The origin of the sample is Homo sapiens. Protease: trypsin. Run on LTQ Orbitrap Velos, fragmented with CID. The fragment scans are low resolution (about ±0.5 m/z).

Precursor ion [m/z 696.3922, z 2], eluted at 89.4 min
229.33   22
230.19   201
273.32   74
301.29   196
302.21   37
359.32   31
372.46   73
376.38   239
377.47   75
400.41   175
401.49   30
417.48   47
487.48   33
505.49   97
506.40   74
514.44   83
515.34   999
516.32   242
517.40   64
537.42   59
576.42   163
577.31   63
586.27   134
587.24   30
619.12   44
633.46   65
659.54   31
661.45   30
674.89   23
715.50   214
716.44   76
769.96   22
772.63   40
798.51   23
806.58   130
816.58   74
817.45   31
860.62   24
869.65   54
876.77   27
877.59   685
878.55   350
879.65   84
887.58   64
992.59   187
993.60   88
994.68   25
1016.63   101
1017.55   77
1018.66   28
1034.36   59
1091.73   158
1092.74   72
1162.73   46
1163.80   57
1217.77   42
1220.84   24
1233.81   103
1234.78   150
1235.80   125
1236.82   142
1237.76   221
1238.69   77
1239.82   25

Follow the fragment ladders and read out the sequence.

At charge 2+, a precursor m/z of 696.3922 gives a neutral mass of 1390.770 Da.

y series | from C-terminus | start H2O + H+ (19.018):
y1 376.38: +357.36 = K(+229.16)
y2 505.49: +129.11 = E
y3 576.42: +70.93 = A
y5 806.58: +230.16 = a gap that fits D + D, or E + T, or M + V (order open)
y6 877.59: +71.01 = A
y7 992.59: +115.00 = D
y8 1091.73: +99.14 = V
Interval from the last y ion to the full peptide (MH+): 300.05 = A with the terminal +229.16

b series (read from the N-terminus; start 1.007, a proton):
b1 301.29: +300.28 = A with the terminal +229.16
b2 400.41: +99.12 = V
b3 515.34: +114.93 = D
b5 715.50: +200.16 = a gap that fits A + E, or C + P, or L/I + S, or T + V (order open)
b6 816.58: +101.08 = T
b7 887.58: +71.00 = A
b8 1016.63: +129.05 = E
Last b -> MH+ - H2O (whole peptide): 357.14 = K(+229.16)

From b 715.50, y 806.58 and the neutral mass: 129.30 = E

The peptide that matches is [TMT6plex]-AVDAETAEK[TMT6plex], with a calculated mass of 1390.771 Da.

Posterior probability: 99%
Fragment ions: 273.32 (a1); 301.29 (b1); 359.32 (y1-NH3); 372.46 (a2); 376.38 (y1); 377.47 (y1 M+1); 400.41 (b2); 401.49 (b2 M+1); 505.49 (y2); 515.34 (b3); 516.32 (b3 M+1); 576.42 (y3); 577.31 (y3 M+1); 659.54 (y4-H2O); 715.50 (b5); 716.44 (b5 M+1); 798.51 (b6-H2O); 806.58 (y5); 816.58 (b6); 817.45 (b6 M+1); 860.62 (y6-NH3); 869.65 (b7-H2O); 877.59 (y6); 878.55 (y6 M+1); 887.58 (b7); 992.59 (y7); 993.60 (y7 M+1); 1016.63 (b8); 1017.55 (b8 M+1); 1091.73 (y8); 1092.74 (y8 M+1)